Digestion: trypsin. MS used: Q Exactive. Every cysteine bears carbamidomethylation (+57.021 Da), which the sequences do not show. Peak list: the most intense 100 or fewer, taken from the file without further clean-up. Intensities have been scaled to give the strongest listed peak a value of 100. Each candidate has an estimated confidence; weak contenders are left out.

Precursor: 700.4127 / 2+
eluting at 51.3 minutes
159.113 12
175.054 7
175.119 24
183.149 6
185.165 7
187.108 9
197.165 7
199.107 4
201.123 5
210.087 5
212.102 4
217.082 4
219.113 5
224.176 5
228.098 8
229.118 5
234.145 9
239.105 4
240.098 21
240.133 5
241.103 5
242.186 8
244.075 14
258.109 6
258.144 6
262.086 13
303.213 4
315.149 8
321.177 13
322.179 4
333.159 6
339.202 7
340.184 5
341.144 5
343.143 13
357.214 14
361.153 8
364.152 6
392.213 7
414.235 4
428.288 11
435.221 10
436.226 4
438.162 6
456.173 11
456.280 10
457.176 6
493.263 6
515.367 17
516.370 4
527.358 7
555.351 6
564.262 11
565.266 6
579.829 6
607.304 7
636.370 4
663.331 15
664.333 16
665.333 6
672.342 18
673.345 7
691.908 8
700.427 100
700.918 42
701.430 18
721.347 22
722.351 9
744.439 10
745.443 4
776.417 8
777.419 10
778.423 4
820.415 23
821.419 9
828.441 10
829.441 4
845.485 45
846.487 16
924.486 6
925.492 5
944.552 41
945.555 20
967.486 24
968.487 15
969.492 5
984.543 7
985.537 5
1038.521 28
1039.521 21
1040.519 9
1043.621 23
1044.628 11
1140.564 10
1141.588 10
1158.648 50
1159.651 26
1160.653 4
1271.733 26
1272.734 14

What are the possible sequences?
1) KLDVVTNDVLKR - 90%

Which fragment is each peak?
175.119 y1 | 303.213 y2 | 515.367 y4 | 744.439 y6 | 845.485 y7 | 944.552 y8 | 1043.621 y9 | 1158.648 y10 | 579.829 y10 2+ | 1271.733 y11 | 636.370 y11 2+ | 242.186 b2 | 357.214 b3 | 456.280 b4 | 555.351 b5 | 984.543 b9 | 224.176 b2-H2O | 339.202 b3-H2O | 340.184 b3-NH3 | 428.288 a4 | 527.358 a5 | 691.908 p-NH3 2+ | 414.235 int. VVTN | 516.370 y4 iso1 | 745.443 y6 iso1 | 846.487 y7 iso1 | 945.555 y8 iso1 | 1044.628 y9 iso1 | 1159.651 y10 iso1 | 1160.653 y10 iso2 | 1272.734 y11 iso1

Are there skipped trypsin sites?
2 missed: after K1 and K11.

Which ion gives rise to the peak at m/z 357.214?
The signal at m/z 357.214 corresponds to b3, namely the first 3 residues (KLD), charge 1+.

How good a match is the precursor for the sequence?
-6.2 ppm, based on a calculated m/z of 700.4170.

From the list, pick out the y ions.
y1, y2, y4, y6, y7, y8, y9, y10 and y11.